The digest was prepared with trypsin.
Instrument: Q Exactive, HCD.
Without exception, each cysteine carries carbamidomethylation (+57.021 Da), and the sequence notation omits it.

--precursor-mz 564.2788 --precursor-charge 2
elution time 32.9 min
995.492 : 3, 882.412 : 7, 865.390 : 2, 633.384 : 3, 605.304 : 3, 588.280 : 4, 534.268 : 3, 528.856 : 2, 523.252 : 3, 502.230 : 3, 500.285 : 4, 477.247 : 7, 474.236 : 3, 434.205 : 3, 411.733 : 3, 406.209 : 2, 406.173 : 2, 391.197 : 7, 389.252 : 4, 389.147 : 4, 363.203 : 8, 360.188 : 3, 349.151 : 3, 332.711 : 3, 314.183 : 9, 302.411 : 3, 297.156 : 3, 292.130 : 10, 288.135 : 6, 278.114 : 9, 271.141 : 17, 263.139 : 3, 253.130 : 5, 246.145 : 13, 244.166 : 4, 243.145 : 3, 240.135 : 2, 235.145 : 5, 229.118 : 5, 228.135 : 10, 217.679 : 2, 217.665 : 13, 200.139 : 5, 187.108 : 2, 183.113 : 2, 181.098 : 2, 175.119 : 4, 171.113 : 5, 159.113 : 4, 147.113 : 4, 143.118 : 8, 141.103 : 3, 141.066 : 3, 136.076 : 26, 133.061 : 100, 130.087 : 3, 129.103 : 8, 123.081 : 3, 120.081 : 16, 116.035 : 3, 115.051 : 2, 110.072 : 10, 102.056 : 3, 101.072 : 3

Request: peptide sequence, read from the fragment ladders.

Precursor at m/z 564.2788 and 2+, hence neutral mass 1126.543 Da.

y series read C-terminus first; origin at water plus a proton (19.018):
y1 133.061: +114.043 = N
y2 246.145: +113.084 = L/I
y ion 360.188: +114.043 = a gap consistent with N, or G + G
y ion 523.252: +163.064 = Y
From the final y ion to the full peptide (MH+): 604.30 = a gap, left open

b ladder, read from the N-terminal end, beginning with a proton (1.007):
b ion 314.183: +313.176 = a gap, left open
b ion 477.247: +163.064 = Y
b ion 605.304: +128.057 = Q
b ion 882.412: +277.108 = a gap that fits N + Y (order open)
b ion 995.492: +113.080 = L/I
Step from the final b ion to the whole peptide (MH+ - H2O): 114.05 = N

These singly charged ions give only part of the sequence: <gap 313.176>YQY<gap 114.043>LN. Leu and Ile weigh the same, so both are written L.

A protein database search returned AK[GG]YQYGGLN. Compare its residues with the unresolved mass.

AK[GG] accounts for the 313.176 gap (calc. 313.175).
GG accounts for the 114.043 gap (calc. 114.043).
Whole peptide: calculated 1126.541 Da, measured 1126.543.

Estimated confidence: 0.99
What each peak is:
101.072 immonium Q
115.051 y_1-H2O
116.035 y_1-NH3
133.061 y_1
136.076 immonium Y
143.118 internal-GL-CO
171.113 internal-GL
228.135 y_2-H2O
229.118 y_2-NH3
246.145 y_2
278.114 internal-YGG
292.130 internal-YQ
297.156 b_2-NH3
314.183 b_2
349.151 internal-QYG
360.188 y_4
391.197 internal-YGGL
406.173 internal-QYGG
406.209 internal-K[GG]Y
477.247 b_3
523.252 y_5
534.268 internal-K[GG]YQ
588.280 b_4-NH3
605.304 b_4
865.390 b_7-NH3
882.412 b_7
995.492 b_8